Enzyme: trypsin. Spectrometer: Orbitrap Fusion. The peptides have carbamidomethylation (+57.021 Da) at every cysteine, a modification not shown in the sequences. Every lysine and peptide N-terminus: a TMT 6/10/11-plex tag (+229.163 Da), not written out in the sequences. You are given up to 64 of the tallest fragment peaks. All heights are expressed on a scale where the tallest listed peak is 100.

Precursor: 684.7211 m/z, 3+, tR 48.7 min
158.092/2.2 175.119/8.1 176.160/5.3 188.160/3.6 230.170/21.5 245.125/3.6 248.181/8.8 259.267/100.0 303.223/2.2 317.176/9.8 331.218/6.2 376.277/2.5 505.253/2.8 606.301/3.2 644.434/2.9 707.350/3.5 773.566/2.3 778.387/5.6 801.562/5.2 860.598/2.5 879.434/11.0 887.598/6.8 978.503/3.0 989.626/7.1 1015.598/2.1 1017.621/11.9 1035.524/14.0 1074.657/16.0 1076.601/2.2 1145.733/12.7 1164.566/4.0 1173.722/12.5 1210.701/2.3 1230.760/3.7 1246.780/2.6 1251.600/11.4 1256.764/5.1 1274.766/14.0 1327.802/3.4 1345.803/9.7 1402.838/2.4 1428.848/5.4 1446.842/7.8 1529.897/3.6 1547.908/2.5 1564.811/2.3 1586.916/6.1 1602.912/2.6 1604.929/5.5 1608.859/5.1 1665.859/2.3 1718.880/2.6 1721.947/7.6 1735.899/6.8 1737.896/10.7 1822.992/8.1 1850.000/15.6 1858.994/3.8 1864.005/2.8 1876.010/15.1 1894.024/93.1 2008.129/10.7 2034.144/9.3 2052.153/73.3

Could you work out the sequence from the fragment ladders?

For precursor m/z 684.7211 and charge 3+: neutral mass 2051.141 Da.

y series, read from the C-terminus, starting from water plus a proton (19.018):
y1 175.119: +156.101 = R
y 505.253: +330.134 = a gap of unknown composition
y 606.301: +101.048 = T
y 707.350: +101.049 = T
y 778.387: +71.037 = A
y 879.434: +101.047 = T
y 978.503: +99.069 = V
y 1035.524: +57.021 = G
y 1164.566: +129.042 = E
y 1251.600: +87.034 = S
y 1608.859: +357.259 = K(+229.16)
y 1721.947: +113.088 = L/I
Last y ion to MH+: 330.20 = T with the terminal +229.16

The b ions, taken from the N-terminus, build up from a proton (1.007):
b1 331.218: +330.211 = T with the terminal +229.16
b3 801.562: +470.344 = possibly K(+229.16) + L/I
b 1074.657: +273.095 = possibly C(+57.02) + L/I, or S + W
b 1173.722: +99.065 = V
b 1274.766: +101.044 = T
b 1345.803: +71.037 = A
b 1547.908: +202.105 = perhaps T + T
b 1604.929: +57.021 = G
Difference between MH+ less water and the last b ion: 429.21 = a gap of unknown composition

Between the cleavages of b 1604.929 and y 175.119, by the precursor mass: 273.11 = possibly C(+57.02) + L/I, or S + W

Together the steps give TLKSEGVTATTG(273.11 Da)R, with each open stretch written as its mass. Read L as L or I.

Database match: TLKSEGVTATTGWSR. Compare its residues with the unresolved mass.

- WS: calculated 273.111, observed 273.11
Total: 2051.142 Da calculated, 2051.141 Da from the precursor.

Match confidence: confident, 99%
Assigned peaks: 158.092: y1-NH3; 175.119: y1; 230.170: cleaved tag; 245.125: y2-NH3; 303.223: a1; 331.218: b1; 505.253: y4; 606.301: y5; 707.350: y6; 773.566: a3; 778.387: y7; 801.562: b3; 879.434: y8; 978.503: y9; 1035.524: y10; 1074.657: b6; 1145.733: a7; 1164.566: y11; 1173.722: b7; 1246.780: a8; 1251.600: y12; 1256.764: b8-H2O; 1274.766: b8; 1327.802: b9-H2O; 1345.803: b9; 1428.848: b10-H2O; 1529.897: b11-H2O; 1547.908: b11; 1586.916: b12-H2O; 1604.929: b12; 1608.859: y13; 1721.947: y14; 2052.153: p